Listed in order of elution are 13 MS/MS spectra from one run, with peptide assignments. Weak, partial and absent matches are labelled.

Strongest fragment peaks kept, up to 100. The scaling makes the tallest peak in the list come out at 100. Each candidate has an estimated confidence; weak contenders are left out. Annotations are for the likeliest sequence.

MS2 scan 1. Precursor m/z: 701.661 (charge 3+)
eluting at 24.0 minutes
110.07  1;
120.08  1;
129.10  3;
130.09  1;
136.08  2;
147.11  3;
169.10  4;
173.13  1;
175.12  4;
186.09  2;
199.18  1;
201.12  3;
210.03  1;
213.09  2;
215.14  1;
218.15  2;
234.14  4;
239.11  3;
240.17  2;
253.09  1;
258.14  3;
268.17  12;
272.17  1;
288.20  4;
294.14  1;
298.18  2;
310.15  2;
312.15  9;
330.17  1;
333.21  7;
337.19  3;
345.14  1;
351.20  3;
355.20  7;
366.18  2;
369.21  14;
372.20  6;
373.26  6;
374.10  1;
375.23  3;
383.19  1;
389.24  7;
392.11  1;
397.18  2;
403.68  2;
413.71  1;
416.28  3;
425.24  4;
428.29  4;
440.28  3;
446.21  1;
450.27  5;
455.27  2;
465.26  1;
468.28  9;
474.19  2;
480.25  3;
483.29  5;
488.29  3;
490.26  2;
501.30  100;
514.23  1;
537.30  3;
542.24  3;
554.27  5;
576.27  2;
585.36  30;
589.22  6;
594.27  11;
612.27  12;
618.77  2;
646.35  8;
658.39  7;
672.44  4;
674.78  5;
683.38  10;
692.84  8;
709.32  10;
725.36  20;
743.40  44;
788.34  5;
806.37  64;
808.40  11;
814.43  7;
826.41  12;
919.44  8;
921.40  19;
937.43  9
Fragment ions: H immonium 110.07, F immonium 120.08, y1-18 129.10, y1-17 130.09, y1 147.11, y2-17 201.12, y2 218.15, b2 239.11, internal SGL 258.14, b3 310.15, internal TEN 345.14, b4 397.18, y7^2 403.68, b9^2 413.71, y4 480.25, internal PNN(+0.98)FD 589.22, b7 612.27, y6 709.32, b8 725.36, y7 806.37, b9-18 808.40, b9 826.41, y8 921.40, b10-18 937.43
Top candidate: THASASGLTENLDPNN(+0.98)FDAK
Est. probability: 50%
Alternative assignments: THASASGLTENLDPN(+0.98)NFDAK (confidence 50%)
Observed mass: 2101.961 Da

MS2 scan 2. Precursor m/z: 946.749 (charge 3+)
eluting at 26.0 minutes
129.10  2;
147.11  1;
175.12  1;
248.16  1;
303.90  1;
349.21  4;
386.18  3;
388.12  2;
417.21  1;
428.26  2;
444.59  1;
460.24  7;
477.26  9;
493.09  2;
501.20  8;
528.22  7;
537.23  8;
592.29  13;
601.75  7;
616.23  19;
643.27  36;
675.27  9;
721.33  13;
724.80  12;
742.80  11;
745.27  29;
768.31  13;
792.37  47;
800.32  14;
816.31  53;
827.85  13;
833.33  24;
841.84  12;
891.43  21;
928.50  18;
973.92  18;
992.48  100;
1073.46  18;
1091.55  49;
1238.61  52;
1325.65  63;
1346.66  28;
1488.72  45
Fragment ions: y1-18 129.10, y1 147.11, y2 248.16, y3 349.21, b3 386.18, y4-17 460.24, y4 477.26, b4 501.20, b9-18^2 528.22, b9^2 537.23, y5 592.29, b10^2 601.75, b5 616.23, b11^2 675.27, y6 721.33, b6 745.27, y7 792.37, b13^2 800.32, b7 816.31, y8 891.43, y9 992.48, b9 1073.46, y10 1091.55, y11 1238.61, y12 1325.65, y13 1488.72
Top candidate: RNDDDEAKEEM(+15.99)YSFVTVAEDQTTK selected as M+1
Est. probability: 99%
Explained intensity: 76% | Bonds covered: 20 of 23 | Observed mass: 2837.225 Da (M+1 peak)

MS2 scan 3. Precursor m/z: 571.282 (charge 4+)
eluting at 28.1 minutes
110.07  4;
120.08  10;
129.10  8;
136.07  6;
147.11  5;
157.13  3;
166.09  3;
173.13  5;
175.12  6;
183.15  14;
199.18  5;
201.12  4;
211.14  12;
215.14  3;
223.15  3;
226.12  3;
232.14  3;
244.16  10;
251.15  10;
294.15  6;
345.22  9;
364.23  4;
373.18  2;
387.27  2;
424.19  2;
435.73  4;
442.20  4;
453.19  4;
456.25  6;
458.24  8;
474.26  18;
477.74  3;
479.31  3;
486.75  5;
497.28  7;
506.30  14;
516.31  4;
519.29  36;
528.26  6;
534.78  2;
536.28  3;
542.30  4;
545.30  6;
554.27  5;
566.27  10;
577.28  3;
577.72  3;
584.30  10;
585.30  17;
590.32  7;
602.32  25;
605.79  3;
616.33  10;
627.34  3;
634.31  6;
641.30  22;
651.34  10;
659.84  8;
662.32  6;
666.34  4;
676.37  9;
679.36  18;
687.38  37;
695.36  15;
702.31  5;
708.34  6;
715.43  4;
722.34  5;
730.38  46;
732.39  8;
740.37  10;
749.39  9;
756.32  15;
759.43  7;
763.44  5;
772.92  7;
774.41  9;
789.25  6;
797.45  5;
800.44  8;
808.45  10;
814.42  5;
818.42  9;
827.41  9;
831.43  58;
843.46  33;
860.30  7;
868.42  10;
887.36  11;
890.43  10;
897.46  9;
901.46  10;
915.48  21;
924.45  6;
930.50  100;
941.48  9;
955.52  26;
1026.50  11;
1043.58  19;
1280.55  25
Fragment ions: H immonium 110.07, F immonium 120.08, y1 175.12, a2 223.15, y2 232.14, b2 251.15, y3 345.22, b3 364.23, y4 474.26, b9-18^2 477.74, b9^2 486.75, b5 536.28, p-17^4 566.27, y5-17 585.30, y5 602.32, y6 749.39
Top candidate: IHLGDTPHTLTNDDFQELGR selected as M+3
Est. probability: 85%
Alternative assignments: none of these (confidence 15%)
Explained intensity: 13% | Bonds covered: 10 of 19 | Observed mass: 2281.099 Da (M+3 peak)

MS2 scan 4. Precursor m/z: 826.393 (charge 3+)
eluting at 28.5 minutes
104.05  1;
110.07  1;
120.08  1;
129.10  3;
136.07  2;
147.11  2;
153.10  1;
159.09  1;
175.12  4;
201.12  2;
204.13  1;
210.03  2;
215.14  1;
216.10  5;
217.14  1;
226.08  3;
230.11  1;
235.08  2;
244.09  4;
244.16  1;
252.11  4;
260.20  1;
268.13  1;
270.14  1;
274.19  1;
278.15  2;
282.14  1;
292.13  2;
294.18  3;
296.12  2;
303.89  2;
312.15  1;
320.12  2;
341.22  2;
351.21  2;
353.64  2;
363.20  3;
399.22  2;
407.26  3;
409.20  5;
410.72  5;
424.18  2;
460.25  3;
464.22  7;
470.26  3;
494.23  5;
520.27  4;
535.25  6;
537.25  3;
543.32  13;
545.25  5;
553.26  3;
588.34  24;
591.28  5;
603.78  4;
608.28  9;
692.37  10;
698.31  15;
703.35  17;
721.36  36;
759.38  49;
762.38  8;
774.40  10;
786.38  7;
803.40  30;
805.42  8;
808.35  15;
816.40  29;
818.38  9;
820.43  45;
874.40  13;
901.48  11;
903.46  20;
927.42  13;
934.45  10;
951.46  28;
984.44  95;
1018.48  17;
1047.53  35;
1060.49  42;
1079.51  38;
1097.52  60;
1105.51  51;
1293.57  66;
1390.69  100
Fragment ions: M immonium 104.05, H immonium 110.07, y1-18 129.10, y1 147.11, y2 204.13, b2-17 235.08, b2 252.11, internal MTS 320.12, internal INL 341.22, b7^2 410.72, internal EINL 470.26, b4 494.23, y10^2 553.26, y5 588.34, y11^2 603.78, b5 608.28, b6-18 703.35, b6 721.36, y7 774.40, b7-17 803.40, b7 820.43, y8 903.46, b8-17 934.45, b8 951.46, y9 1018.48, b19^2 1079.51, y10 1105.51, y12 1293.57
Top candidate: NHEINLVMMTSTSDEADLRDGK selected as M+1
Est. probability: 99%
Explained intensity: 41% | Bonds covered: 16 of 21 | Observed mass: 2476.157 Da (M+1 peak)

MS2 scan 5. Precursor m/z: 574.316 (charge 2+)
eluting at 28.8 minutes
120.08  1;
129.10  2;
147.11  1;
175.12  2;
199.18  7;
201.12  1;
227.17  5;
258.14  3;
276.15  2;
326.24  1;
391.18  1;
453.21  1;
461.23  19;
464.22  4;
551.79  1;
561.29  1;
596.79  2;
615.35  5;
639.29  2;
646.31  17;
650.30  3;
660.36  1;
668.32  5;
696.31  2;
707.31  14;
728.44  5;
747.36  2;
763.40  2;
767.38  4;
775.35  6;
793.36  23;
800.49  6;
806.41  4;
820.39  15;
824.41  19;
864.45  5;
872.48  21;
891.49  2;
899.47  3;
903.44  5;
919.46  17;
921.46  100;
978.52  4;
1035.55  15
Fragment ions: y1-18 129.10, y1 147.11, a2 199.18, b2 227.17, y2-18 258.14, y2 276.15, y9^2 461.23, y6 668.32, y7 767.38, y8 824.41, b9 872.48, y9 921.46
Top candidate: ILPGVAALDEK, carrying a sodium ion in place of a proton (+21.982 Da) at an undetermined site
Est. probability: 90%
Observed mass: 1146.617 Da

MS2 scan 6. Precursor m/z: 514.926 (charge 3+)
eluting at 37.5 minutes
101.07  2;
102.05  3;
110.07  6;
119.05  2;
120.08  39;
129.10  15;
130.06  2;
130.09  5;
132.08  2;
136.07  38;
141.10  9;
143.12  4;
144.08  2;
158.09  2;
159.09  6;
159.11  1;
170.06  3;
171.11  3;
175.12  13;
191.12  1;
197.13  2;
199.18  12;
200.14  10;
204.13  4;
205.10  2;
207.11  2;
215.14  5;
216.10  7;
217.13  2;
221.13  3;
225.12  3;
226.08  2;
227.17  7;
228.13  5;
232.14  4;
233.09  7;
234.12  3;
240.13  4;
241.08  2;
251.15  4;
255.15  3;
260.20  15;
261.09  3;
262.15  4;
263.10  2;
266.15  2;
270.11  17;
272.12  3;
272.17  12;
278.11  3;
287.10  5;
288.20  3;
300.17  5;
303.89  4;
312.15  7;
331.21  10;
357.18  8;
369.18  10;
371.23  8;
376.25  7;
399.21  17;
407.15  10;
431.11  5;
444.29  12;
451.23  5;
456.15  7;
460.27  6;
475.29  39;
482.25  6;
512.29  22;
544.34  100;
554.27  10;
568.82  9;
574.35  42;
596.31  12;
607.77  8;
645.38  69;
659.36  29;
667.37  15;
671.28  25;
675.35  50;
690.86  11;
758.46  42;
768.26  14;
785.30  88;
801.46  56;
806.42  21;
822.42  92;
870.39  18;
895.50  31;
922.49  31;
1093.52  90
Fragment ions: Q immonium 101.07, E immonium 102.05, y1-18 129.10, y1-17 130.09, Y immonium 136.07, y2 260.20, b2-17 261.09, b2 278.11, internal NEL 357.18, y3-17 371.23, b3 407.15, y4 475.29, y10^2 568.82, y5 574.35, y6 645.38, b5 671.28, b6 785.30
Top candidate: YNELENIAVSQLK and a sodium ion in place of a proton (+21.982 Da), position not fixed by the fragments
Est. probability: 90%
Observed mass: 1541.756 Da

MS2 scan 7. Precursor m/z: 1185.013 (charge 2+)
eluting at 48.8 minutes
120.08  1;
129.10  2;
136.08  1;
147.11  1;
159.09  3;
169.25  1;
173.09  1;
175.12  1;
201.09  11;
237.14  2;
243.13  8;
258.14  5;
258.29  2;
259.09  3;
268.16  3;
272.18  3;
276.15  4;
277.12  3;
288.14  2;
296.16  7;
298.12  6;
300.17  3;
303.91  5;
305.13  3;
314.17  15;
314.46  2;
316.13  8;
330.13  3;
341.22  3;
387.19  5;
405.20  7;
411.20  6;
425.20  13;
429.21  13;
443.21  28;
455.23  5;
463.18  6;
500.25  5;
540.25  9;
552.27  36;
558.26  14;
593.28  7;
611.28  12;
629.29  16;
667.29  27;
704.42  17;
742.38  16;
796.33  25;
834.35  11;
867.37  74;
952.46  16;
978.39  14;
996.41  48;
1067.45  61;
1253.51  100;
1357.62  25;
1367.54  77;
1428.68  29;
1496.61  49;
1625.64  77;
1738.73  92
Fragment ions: F immonium 120.08, y1-18 129.10, y1 147.11, W immonium 159.09, a2 173.09, b2 201.09, internal LE 243.13, y2-18 258.14, internal EE 259.09, internal WL-28 272.18, y2 276.15, internal FE 277.12, internal EW-28 288.14, b3-18 296.16, internal EW-18 298.12, internal WL 300.17, b3 314.17, internal EW 316.13, internal EAE 330.13, y3-18 387.19, y3 405.20, internal LEW-18 411.20, b4-18 425.20, internal LEW 429.21, b4 443.21, internal AEDF 463.18, internal ALEW 500.25, y4 552.27, internal EWLE 558.26, b5-18 611.28, b5 629.29, y5 667.29, b6 742.38, y6 796.33, y7 867.37, y8-18 978.39, y8 996.41, y9 1067.45, y11 1253.51, y12 1367.54, y13 1496.61, y14 1625.64, y15 1738.73
Top candidate: EALEWLEENGEAEAEDFEEK selected as M+2
Est. probability: 99%
Explained intensity: 87% | Bonds covered: 17 of 19 | Observed mass: 2368.011 Da (M+2 peak)

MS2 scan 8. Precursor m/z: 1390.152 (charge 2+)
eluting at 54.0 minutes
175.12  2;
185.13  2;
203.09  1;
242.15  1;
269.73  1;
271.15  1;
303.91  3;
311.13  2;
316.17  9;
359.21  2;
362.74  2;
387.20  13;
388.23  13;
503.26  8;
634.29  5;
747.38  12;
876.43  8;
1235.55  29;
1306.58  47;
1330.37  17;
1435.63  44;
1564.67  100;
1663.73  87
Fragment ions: y1 175.12, b2 185.13, internal MA 203.09, internal LQ 242.15, b3 316.17, a4 359.21, b4 387.20, y4 388.23, y5 503.26, y6 634.29, y7 747.38, y8 876.43, y11 1235.55, y12 1306.58, y13 1435.63, y14 1564.67, y15 1663.73
Top candidate: AIMALQDSNGLVEEATEEELMDAAAR selected as M+2
Est. probability: 70%
Alternative assignments: AIMALQDSN(+0.98)GLVEEATEEELMDAAAR selected as M+1 (confidence 30%)
Observed mass: 2778.289 Da (M+2 peak)

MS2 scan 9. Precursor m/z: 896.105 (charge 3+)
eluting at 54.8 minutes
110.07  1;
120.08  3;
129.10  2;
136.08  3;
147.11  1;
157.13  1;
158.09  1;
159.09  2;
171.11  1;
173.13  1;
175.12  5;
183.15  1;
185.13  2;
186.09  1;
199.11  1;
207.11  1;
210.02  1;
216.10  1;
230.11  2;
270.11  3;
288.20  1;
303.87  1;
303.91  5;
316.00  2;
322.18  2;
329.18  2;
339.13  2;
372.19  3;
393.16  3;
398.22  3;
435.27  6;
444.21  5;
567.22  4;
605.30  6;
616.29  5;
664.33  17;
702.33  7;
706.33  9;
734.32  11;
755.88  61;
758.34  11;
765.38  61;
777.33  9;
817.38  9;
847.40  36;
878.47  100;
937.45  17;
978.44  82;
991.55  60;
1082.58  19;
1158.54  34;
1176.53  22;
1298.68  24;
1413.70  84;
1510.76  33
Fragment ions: H immonium 110.07, F immonium 120.08, Y immonium 136.08, y1-17 158.09, internal PT-28 171.11, y1 175.12, internal PT 199.11, a2 207.11, internal SQ 216.10, y2 322.18, y3 435.27, y5 664.33, b6 734.32, y13^2 755.88, b14-17^2 758.34, y6 765.38, b7 847.40, y7 878.47, b8 978.44, y8 991.55, b10-18 1158.54, b10 1176.53, y11 1298.68, y12 1413.70, y13 1510.76
Top candidate: FSQSFHLMPTPN(+0.98)GSYIITNDIFR
Est. probability: 90%
Explained intensity: 84% | Bonds covered: 13 of 22 | Observed mass: 2685.293 Da

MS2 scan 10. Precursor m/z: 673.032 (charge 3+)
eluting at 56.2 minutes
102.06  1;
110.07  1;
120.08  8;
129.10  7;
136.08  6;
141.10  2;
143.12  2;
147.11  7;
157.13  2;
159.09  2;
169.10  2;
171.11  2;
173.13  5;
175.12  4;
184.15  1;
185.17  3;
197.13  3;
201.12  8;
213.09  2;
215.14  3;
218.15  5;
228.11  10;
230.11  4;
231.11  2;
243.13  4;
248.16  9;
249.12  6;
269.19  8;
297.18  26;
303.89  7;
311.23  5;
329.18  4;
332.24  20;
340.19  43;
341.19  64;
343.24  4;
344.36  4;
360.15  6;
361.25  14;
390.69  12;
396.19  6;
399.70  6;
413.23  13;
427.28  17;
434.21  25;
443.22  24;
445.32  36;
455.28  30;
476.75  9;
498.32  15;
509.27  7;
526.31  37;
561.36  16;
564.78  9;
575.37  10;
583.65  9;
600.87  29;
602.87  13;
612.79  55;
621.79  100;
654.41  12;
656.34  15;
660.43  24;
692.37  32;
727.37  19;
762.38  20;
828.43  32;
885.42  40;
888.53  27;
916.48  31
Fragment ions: a1 102.06, H immonium 110.07, F immonium 120.08, y1-18 129.10, y1 147.11, y2 248.16, a2 249.12, y3-18 343.24, y3 361.25, b6-18^2 390.69, b6^2 399.70, b7-18^2 434.21, b7^2 443.22, y5 561.36, b10-18^2 612.79, b10^2 621.79, y6 660.43, b13-18^2 762.38, b7 885.42
Top candidate: EFLRHDSLEDLVSILTK selected as M+2
Est. probability: 99%
Explained intensity: 36% | Bonds covered: 8 of 16 | Observed mass: 2016.074 Da (M+2 peak)

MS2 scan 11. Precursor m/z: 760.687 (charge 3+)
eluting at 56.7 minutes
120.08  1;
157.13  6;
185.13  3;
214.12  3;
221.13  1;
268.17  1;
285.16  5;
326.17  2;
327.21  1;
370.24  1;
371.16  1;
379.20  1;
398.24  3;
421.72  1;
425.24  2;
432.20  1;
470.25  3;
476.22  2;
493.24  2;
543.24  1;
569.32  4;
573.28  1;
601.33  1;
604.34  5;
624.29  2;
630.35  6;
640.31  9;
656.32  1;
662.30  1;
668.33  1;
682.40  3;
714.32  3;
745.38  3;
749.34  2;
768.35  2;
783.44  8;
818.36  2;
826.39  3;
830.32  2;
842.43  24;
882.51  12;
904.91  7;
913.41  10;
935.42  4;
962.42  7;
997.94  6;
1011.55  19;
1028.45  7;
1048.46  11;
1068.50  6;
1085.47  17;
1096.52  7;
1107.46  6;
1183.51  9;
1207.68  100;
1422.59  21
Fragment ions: F immonium 120.08, a2 157.13, b2 185.13, b3-18 268.17, y3 379.20, y4-17 476.22, y4 493.24, y9^2 543.24, y5 640.31, b8 745.38, y13^2 768.35, y6 826.39, y16^2 904.91, y7 913.41, y17^2 962.42, y18^2 997.94, y8 1028.45, y19^2 1048.46, y9 1085.47, b11 1096.52, y12 1422.59
Top candidate: ALTADSSVISEVGDSWFNTMK with a sodium ion in place of a proton (+21.982 Da); the site is not settled
Est. probability: 90%
Observed mass: 2279.039 Da

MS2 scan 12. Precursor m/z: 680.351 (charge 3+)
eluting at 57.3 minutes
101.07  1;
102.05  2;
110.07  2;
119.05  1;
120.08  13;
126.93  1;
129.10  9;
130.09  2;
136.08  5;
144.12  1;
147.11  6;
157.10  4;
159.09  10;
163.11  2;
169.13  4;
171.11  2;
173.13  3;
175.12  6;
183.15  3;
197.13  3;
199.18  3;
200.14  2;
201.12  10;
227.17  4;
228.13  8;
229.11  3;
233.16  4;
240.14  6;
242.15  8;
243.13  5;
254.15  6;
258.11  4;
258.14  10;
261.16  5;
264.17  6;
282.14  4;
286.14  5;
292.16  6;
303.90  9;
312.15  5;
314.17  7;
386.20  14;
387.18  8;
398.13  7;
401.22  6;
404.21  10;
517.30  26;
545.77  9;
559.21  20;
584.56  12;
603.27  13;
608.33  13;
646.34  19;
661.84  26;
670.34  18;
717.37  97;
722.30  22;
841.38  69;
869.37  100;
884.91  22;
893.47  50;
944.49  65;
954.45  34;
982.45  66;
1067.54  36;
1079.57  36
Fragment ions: Q immonium 101.07, E immonium 102.05, F immonium 120.08, y1-18 129.10, y1-17 130.09, y1 147.11, internal SL-28 173.13, internal LI-28 199.18, internal IN-28 200.14, internal SL 201.12, internal LI 227.17, internal IN 228.13, internal FL-28 233.16, internal LQ 242.15, internal EL 243.13, b3-18 254.15, y2-18 258.14, internal FL 261.16, y3-18 386.20, y3-17 387.18, y3 404.21, y4 517.30, y5 646.34, y6 717.37, b7 722.30, a8 841.38, b8 869.37, y8 944.49, a9 954.45, b9 982.45
Top candidate: ASLQDANFLINLAELQEK + a sodium ion in place of a proton (+21.982 Da) (site open)
Est. probability: 90%
Observed mass: 2038.031 Da

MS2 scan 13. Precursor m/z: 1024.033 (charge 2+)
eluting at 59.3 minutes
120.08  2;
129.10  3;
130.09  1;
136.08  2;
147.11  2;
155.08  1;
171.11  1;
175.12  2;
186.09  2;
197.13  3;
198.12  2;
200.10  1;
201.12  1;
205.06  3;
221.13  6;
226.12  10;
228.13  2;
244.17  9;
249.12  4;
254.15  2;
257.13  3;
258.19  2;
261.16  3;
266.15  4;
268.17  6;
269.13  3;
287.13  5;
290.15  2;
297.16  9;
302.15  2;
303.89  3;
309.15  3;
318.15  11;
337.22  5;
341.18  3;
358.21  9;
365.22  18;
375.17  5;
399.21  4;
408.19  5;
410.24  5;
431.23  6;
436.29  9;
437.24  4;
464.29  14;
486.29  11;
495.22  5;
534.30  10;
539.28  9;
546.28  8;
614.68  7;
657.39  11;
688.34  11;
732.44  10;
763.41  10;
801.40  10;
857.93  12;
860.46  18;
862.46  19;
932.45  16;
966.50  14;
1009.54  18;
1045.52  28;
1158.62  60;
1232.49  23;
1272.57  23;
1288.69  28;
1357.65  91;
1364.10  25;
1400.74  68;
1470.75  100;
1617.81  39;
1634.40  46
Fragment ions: F immonium 120.08, y1-18 129.10, y1-17 130.09, y1 147.11, a2 221.13, y2 244.17, b2 249.12, internal PQA 297.16, y3-17 341.18, y3 358.21, internal PQAL 410.24, internal PQALE 539.28, y6 657.39, y8 932.45, y9 1045.52, y10 1158.62, y12 1400.74
Top candidate: TFTPQALEILC(+57.02)DSVLNPK selected as M+1
Est. probability: 98%
Explained intensity: 26% | Bonds covered: 9 of 17 | Observed mass: 2046.051 Da (M+1 peak)

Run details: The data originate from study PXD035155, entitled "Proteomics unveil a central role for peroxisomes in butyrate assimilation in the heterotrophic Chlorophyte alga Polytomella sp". The sample was sourced from Polytomella sp. SAG 198.80. Experimental condition: strain: SAG 198.80; material: cells; medium: HAP medium with acetate (1 gC/L); time: exponential growth phase. Proteins were digested with trypsin. The mass spectrometer used for acquisition was Q Exactive HF.